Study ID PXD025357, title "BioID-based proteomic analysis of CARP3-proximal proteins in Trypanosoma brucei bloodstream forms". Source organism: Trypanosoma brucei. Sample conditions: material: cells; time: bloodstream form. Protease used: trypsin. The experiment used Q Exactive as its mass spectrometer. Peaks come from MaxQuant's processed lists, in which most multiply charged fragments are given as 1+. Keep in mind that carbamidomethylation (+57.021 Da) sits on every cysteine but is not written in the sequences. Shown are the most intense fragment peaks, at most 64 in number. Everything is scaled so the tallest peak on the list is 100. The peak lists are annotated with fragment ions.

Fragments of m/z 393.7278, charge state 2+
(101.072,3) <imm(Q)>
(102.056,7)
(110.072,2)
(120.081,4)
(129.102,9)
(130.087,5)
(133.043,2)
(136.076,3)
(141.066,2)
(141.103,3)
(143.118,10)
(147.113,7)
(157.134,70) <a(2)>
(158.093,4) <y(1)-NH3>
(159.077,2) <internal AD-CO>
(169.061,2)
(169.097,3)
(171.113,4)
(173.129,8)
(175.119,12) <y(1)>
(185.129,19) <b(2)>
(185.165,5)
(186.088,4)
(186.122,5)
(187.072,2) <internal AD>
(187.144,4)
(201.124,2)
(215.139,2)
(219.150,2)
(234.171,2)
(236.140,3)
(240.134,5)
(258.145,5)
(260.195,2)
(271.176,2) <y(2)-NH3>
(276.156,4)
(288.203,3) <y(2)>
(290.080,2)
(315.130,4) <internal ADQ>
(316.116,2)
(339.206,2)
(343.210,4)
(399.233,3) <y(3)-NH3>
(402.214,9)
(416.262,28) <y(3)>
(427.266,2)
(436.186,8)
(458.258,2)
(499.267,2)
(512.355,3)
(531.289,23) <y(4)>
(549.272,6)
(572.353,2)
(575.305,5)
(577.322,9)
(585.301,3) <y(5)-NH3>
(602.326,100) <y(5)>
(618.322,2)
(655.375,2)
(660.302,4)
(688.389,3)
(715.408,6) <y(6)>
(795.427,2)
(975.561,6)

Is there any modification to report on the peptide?
No, there is none to report.

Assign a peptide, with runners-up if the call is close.
ALADQLR
Match confidence: 99%

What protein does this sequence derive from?
40S ribosomal protein S8 (Tb08.11J15.560, Q57YL6), residues 174 to 180.

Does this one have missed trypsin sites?
No missed sites.